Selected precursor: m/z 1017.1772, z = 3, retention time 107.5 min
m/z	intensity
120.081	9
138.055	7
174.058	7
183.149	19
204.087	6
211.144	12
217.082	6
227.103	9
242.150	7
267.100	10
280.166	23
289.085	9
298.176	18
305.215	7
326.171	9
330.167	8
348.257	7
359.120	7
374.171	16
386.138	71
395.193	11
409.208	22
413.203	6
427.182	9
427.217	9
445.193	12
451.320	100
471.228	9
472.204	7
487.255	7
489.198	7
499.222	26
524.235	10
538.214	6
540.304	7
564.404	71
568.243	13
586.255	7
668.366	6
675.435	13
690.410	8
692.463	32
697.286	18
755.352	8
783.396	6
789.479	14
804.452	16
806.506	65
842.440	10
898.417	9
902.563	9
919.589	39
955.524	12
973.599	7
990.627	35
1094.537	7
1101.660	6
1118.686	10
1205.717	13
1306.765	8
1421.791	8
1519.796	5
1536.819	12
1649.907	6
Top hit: [+42.0106]-MDPLSELQDDLTLDDTSQALNQLK[+304.2071]
Assignment confidence: 99%
Mods: acetylation on the N-terminus and a TMTpro tag on K24 | Formula: C123[13C]7H214N30[15N]2O49S | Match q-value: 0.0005 | Residues the ladder does not order: E6-T12
Identified fragments:
| m/z | ion |
|---|---|
| 451.320 | y1 |
| 564.404 | y2 |
| 692.463 | y3 |
| 806.506 | y4 |
| 919.589 | y5 |
| 990.627 | y6 |
| 1118.686 | y7 |
| 1205.717 | y8 |
| 1306.765 | y9 |
| 1421.791 | y10 |
| 1536.819 | y11 |
| 1649.907 | y12 |
| 174.058 | b1 |
| 289.085 | b2 |
| 386.138 | b3 |
| 499.222 | b4 |
| 586.255 | b5 |
| 675.435 | y3-NH3 |
| 789.479 | y4-NH3 |
| 902.563 | y5-NH3 |
| 973.599 | y6-NH3 |
| 1101.660 | y7-NH3 |
| 1519.796 | y11-NH3 |
| 568.243 | b5-H2O |
| 697.286 | b6-H2O |
| 471.228 | a4 |
| 183.149 | PL-CO internal |
| 211.144 | PL internal |
| 217.082 | SE internal |
| 242.150 | LQ internal |
| 280.166 | PLS-H2O internal |
| 298.176 | PLS internal |
| 326.171 | DPL internal |
| 330.167 | LSE internal |
| 359.120 | QDD internal |
| 413.203 | DPLS internal |
| 427.217 | PLSE internal |
| 445.193 | DDLT internal |
| 472.204 | LQDD internal |
| 540.304 | PLSEL internal |
| 668.366 | PLSELQ internal |
| 305.215 | cleaved tag |

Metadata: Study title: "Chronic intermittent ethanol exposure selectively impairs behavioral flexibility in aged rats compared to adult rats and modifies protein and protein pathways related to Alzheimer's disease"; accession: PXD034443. Taxonomy: Rattus norvegicus. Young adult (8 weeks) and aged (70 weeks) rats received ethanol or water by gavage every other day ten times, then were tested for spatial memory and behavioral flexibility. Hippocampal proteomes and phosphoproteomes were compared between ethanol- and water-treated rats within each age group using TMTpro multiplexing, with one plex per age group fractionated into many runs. The sample: material: hippocampus; time: young adult (8 weeks old at start); tmt mix: ethanol gavage and water gavage rats; fraction: 14. The digesting enzyme was trypsin. Analysis was carried out on Q Exactive HF.